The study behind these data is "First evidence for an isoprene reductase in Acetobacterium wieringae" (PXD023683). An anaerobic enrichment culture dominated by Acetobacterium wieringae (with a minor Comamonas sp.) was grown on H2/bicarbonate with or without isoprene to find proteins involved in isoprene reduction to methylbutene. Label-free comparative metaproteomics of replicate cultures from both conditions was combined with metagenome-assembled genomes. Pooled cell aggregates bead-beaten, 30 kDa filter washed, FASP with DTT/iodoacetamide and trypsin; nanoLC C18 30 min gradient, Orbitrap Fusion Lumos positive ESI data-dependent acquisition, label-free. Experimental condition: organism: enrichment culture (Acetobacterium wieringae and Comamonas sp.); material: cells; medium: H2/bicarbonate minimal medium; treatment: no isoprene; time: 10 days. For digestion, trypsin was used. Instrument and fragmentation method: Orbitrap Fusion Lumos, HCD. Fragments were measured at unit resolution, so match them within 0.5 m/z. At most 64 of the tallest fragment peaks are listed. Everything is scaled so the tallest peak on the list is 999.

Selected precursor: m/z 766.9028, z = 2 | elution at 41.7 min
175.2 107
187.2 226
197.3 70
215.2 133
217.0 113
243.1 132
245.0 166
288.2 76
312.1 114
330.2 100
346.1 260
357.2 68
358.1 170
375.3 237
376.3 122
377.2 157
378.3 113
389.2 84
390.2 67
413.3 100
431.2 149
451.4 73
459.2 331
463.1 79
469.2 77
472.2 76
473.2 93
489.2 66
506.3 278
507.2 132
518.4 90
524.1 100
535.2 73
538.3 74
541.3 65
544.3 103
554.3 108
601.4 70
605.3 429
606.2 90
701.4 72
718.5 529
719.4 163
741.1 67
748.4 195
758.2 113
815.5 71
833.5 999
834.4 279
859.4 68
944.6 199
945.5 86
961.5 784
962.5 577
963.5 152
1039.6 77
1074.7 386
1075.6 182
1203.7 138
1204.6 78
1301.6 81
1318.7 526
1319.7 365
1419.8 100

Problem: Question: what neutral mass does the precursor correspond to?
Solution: Using (m/z − 1.00728) × 2, the mass is 1531.791 Da.

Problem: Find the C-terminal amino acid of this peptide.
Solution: R, that is, arginine.

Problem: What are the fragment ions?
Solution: 175.2 = y1 +R | 288.2 = y2 +I | 375.3 = y3 +S | 506.3 = y4 +M | 605.3 = y5 +V | 718.5 = y6 +I | 833.5 = y7 +D | 961.5 = y8 +Q | 1074.7 = y9 +L | 1203.7 = y10 +E | 1318.7 = y11 +D | 1419.8 = y12 +T | 215.2 = b2 +LT | 330.2 = b3 +D | 459.2 = b4 +E | 357.2 = y3-18 | 489.2 = y4-17 | 944.6 = y8-17 | 472.2 = y8-18^2 | 1301.6 = y11-17 | 197.3 = b2-18 | 312.1 = b3-18 | 554.3 = b5-18 | 187.2 = a2 | 431.2 = a4 | 544.3 = a5 | 758.2 = precursor-18^2 | 606.2 = y5 iso1 | 719.4 = y6 iso1 | 834.4 = y7 iso1 | 945.5 = y8-17 iso1 | 962.5 = y8 iso1 | 1075.6 = y9 iso1 | 1204.6 = y10 iso1 | 1319.7 = y11 iso1

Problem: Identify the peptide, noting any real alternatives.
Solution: LTDELQDIVMSIR, 99%

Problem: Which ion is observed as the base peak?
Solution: The ion at m/z 833.5 is y7, corresponding to the last 7 residues (DIVMSIR), charge 1+.

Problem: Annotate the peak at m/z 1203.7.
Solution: For m/z 1203.7, the assignment is y10: the last 10 residues (ELQDIVMSIR), charge 1+.

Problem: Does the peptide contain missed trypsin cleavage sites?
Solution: None present.

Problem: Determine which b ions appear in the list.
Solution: b2, b3 and b4.